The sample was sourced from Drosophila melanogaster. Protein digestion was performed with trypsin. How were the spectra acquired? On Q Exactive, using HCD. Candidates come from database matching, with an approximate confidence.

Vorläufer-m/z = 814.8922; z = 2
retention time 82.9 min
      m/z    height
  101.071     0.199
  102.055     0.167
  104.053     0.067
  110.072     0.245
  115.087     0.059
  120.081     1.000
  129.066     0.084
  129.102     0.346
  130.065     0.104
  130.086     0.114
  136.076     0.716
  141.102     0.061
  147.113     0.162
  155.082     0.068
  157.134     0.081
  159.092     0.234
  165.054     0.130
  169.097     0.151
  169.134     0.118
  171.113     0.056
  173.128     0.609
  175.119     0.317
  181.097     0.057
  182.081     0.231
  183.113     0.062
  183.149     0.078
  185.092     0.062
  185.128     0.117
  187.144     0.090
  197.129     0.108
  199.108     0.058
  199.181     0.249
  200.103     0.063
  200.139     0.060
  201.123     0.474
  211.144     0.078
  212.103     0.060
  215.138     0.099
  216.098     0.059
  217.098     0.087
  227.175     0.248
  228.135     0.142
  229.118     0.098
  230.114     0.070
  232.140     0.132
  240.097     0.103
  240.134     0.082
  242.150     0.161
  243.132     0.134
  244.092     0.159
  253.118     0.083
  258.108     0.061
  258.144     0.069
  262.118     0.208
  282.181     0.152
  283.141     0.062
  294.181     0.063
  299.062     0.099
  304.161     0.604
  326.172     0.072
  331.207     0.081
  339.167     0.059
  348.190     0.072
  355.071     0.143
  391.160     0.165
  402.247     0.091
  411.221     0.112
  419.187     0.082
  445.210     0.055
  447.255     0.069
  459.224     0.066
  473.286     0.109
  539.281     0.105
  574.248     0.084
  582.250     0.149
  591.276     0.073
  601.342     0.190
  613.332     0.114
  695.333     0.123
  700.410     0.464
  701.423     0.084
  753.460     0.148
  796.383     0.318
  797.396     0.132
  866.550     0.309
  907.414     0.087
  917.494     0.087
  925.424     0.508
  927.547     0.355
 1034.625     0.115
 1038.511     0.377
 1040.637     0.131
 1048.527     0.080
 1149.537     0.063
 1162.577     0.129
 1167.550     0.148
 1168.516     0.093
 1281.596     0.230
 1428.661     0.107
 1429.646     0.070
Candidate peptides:
#1 SLFNEIETLYDER, probability 0.99
Error: -1.9 ppm; Explained intensity: 41%; Bonds covered: 11 of 12; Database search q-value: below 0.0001; Source protein: Paired amphipathic helix protein Sin3a (Sin3A, A0A0B4K765); Organism: Drosophila melanogaster; Precursor neutral mass: 1627.770 Da
Assigned peaks: 102.055 (Imm-E); 120.081 (Imm-F); 136.076 (Imm-Y); 173.128 (a2); 175.119 (y1); 183.113 (b2-H2O); 201.123 (b2); 304.161 (y2); 348.190 (b3); 391.160 (internal-FNE); 419.187 (y3); 445.210 (b4-NH3); 574.248 (b5-NH3); 582.250 (y4); 591.276 (b5); 695.333 (y5); 796.383 (y6); 907.414 (y7-H2O); 925.424 (y7); 1038.511 (y8); 1149.537 (y9-H2O); 1167.550 (y9); 1281.596 (y10); 1428.661 (y11)